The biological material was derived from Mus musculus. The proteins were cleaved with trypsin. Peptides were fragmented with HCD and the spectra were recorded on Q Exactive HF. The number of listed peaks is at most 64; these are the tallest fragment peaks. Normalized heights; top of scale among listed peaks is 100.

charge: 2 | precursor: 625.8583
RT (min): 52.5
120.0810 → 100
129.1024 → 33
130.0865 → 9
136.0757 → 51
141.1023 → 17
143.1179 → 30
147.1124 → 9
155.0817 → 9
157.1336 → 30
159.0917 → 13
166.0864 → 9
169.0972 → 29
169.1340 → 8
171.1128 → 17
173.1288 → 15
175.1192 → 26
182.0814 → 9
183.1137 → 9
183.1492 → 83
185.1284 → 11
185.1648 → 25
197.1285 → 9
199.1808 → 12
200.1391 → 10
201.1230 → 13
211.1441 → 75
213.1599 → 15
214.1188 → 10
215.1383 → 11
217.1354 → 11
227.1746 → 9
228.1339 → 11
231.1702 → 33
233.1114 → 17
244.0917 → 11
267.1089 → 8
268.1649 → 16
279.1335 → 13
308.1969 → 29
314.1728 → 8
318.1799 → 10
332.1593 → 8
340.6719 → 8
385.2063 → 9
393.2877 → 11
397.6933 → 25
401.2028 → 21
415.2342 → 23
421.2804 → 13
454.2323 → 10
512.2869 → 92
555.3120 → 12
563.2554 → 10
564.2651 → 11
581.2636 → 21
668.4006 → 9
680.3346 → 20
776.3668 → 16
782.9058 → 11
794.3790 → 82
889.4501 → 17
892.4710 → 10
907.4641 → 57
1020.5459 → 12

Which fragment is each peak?
231.17 is y2+ +VL; 267.11 is b2+ +EH; 581.26 is b6+; 680.33 is b7+ +V; 340.67 is b7++; 794.38 is b8+ +N; 397.69 is b8++; 907.46 is b9+ +I; 454.23 is b9++; 1020.55 is b10+ +I; 213.16 is y2-H2O+; 563.26 is b6-H2O+; 776.37 is b8-H2O+; 889.45 is b9-H2O+

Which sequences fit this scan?
EHGGSIVNIIVL [firm, 99%]